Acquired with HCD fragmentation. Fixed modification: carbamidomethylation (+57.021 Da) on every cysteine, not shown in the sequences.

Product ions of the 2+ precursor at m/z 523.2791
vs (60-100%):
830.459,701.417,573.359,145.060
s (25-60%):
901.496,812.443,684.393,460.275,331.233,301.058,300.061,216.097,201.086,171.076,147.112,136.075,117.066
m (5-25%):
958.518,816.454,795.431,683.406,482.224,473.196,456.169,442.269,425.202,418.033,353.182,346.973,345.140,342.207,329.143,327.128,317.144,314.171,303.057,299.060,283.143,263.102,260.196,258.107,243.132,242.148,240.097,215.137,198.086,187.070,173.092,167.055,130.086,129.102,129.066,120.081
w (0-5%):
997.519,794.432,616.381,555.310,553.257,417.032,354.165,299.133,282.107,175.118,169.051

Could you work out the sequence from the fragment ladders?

Precursor: m/z 523.2791; charge: 2+; neutral mass: 1044.544 Da.

y ions, from the C-terminus, starting at water plus a proton (19.018):
y1 147.112: +128.094 = K
y2 260.196: +113.084 = L/I
y3 331.233: +71.037 = A
y4 460.275: +129.042 = E
y5 573.359: +113.084 = L/I
y6 701.417: +128.058 = Q
y7 830.459: +129.042 = E
y8 901.496: +71.037 = A
y9 958.518: +57.022 = G
Between the last y ion and the whole peptide (MH+): 87.03 = S

b series | from N-terminus | start H+ (1.007):
b2 145.060: +144.053 = possibly G + S (order not shown)
b3 216.097: +71.037 = A
b4 345.140: +129.043 = E
b5 473.196: +128.056 = Q

The sequence assigned to this spectrum is SGAEQLEALK, and its computed mass is 1044.545 Da. The mass differences alone cannot distinguish L from I.

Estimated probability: 0.99
Identified fragments: y(1) = 147.112, y(2) = 260.196, y(3) = 331.233, y(4) = 460.275, y(5) = 573.359, y(6) = 701.417, y(7) = 830.459, y(8) = 901.496, y(9) = 958.518, b(2) = 145.060, b(3) = 216.097, b(4) = 345.140, b(5) = 473.196, y(1)-H2O = 129.102, y(1)-NH3 = 130.086, y(4)-H2O = 442.269, y(6)-H2O = 683.406, y(6)-NH3 = 684.393, y(6)-H2O²⁺ = 342.207, y(7)-H2O = 812.443, b(3)-H2O = 198.086, b(4)-H2O = 327.128, b(5)-NH3 = 456.169, a(2) = 117.066, a(4) = 317.144, int. GA = 129.066, int. AE-CO = 173.092, int. AE = 201.086, int. LE-CO = 215.137, int. EQ-H2O = 240.097, int. QL = 242.148, int. LE = 243.132, int. EQ = 258.107, int. LEA = 314.171, int. AEQ = 329.143